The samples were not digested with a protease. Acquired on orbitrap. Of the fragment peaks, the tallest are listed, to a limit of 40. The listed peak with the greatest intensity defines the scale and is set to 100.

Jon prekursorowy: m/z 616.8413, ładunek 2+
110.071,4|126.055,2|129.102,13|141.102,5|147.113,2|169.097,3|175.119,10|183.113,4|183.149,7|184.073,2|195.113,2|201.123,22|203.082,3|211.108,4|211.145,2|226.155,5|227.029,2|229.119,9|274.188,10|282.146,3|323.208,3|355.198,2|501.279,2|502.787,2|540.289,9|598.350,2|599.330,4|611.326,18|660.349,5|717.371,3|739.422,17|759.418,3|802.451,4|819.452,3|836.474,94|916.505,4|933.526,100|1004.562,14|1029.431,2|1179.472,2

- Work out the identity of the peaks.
  175.119 is y1; 274.188 is y2; 540.289 is y4; 611.326 is y5; 739.422 is y6; 836.474 is y7; 933.526 is y8; 1004.562 is y9; 502.787 is y9^2+; 229.119 is b2; 819.452 is y7-NH3; 916.505 is y8-NH3; 211.108 is b2-H2O; 282.146 is b3-H2O; 201.123 is a2; 141.102 is int(AP-CO); 169.097 is int(AP); 195.113 is int(PP); 226.155 is int(PK); 323.208 is int(PPK); 660.349 is int(PPKAHE); 110.071 is imm(H)

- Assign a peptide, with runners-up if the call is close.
  EVAPPKAHEVR - 0.99

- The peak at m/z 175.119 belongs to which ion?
  You are looking at y1 at m/z 175.119, which corresponds to the last residue (R), charge 1+.